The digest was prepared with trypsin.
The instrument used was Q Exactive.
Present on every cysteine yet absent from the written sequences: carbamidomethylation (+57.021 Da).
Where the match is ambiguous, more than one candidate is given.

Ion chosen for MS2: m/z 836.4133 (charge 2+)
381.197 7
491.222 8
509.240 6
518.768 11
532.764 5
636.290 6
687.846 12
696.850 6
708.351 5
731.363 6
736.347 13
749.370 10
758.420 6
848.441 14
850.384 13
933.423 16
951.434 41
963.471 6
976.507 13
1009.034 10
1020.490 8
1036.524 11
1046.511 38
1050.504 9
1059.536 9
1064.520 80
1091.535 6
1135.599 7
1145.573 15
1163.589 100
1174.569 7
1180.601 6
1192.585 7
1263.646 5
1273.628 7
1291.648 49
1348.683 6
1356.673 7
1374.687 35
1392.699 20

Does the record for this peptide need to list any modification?
Negative.

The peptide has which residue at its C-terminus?
N, asparagine.

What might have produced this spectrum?
LSDPWHNTIVQTFN [confident, 99%]

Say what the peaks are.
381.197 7 unassigned
491.222 8 y(4)-H2O
509.240 6 y(4)
518.768 11 unassigned
532.764 5 b(9) 2+
636.290 6 internal PWHNT
687.846 12 b(12)-H2O 2+
696.850 6 b(12) 2+
708.351 5 a(6)
731.363 6 unassigned
736.347 13 b(6)
749.370 10 unassigned
758.420 6 unassigned
848.441 14 unassigned
850.384 13 b(7)
933.423 16 b(8)-H2O
951.434 41 b(8)
963.471 6 unassigned
976.507 13 unassigned
1009.034 10 unassigned
1020.490 8 unassigned
1036.524 11 a(9)
1046.511 38 b(9)-H2O
1050.504 9 unassigned
1059.536 9 unassigned
1064.520 80 b(9)
1091.535 6 unassigned
1135.599 7 a(10)
1145.573 15 b(10)-H2O
1163.589 100 b(10)
1174.569 7 unassigned
1180.601 6 unassigned
1192.585 7 unassigned
1263.646 5 a(11)
1273.628 7 b(11)-H2O
1291.648 49 b(11)
1348.683 6 unassigned
1356.673 7 y(11)
1374.687 35 b(12)-H2O
1392.699 20 b(12)

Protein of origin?
Chlorophyll a-b binding protein 4, chloroplastic (LHCA4, P27521), residues 238 to 251; it is shared, with other genes numbering 1.

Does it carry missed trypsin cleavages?
Missed cleavages: none.

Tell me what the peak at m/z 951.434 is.
That's b(8) at m/z 951.434, in other words the first 8 residues (LSDPWHNT), charge 1+.

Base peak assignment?
m/z 1163.589 represents b(10), namely the first 10 residues (LSDPWHNTIV), charge 1+.